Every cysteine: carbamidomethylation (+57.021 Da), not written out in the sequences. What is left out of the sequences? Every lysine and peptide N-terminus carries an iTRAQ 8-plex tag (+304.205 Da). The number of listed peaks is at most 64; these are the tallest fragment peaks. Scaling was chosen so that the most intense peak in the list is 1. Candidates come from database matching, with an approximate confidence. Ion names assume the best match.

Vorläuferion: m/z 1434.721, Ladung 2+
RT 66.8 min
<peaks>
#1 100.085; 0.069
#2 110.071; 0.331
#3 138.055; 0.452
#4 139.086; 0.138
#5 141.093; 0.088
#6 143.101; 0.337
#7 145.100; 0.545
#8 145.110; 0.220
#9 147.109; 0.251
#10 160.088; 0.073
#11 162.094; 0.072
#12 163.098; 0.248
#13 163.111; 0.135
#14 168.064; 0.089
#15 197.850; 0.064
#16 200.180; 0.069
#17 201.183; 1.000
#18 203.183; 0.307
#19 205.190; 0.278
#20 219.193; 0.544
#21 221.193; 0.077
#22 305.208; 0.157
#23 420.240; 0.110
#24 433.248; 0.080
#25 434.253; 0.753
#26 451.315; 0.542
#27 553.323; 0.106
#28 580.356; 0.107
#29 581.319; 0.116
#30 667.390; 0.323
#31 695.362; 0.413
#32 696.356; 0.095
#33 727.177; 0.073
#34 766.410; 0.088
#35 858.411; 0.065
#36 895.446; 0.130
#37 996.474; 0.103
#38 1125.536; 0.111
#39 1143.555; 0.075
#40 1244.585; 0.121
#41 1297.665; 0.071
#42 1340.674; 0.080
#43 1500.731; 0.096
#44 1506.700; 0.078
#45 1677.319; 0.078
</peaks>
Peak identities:
- 110.071: imm. H
- 305.208: cleaved tag
- 434.253: b1+
- 451.315: y1+
- 553.323: a2+
- 580.356: y2+
- 581.319: b2+
- 667.390: y3+
- 695.362: b3+
- 895.446: b5+
- 1125.536: b7-H2O+
- 1143.555: b7+
Best match: EFNAETFTFHADICTLSEK, probability 0.99
Modified residues: only the fixed ones | Chemical formula: C114[13C]14H194N30[15N]2O40S | Share of listed intensity explained: 34% | Cleavages seen: 8 of 18 | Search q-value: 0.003 | Protein match: Albumin (ALB, P02768) | Protein positions: 525-543 | Observed mass: 2867.427 Da | Residues the ladder does not order: A4-E5, T6-F7, T8-L16

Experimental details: The sample was taken from Homo sapiens. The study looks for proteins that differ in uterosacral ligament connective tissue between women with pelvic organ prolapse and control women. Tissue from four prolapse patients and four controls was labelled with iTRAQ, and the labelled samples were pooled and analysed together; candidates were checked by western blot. Conditions of this sample: material: uterosacral ligament connective tissue. Protein digestion was performed with trypsin. Source instrument: Q Exactive.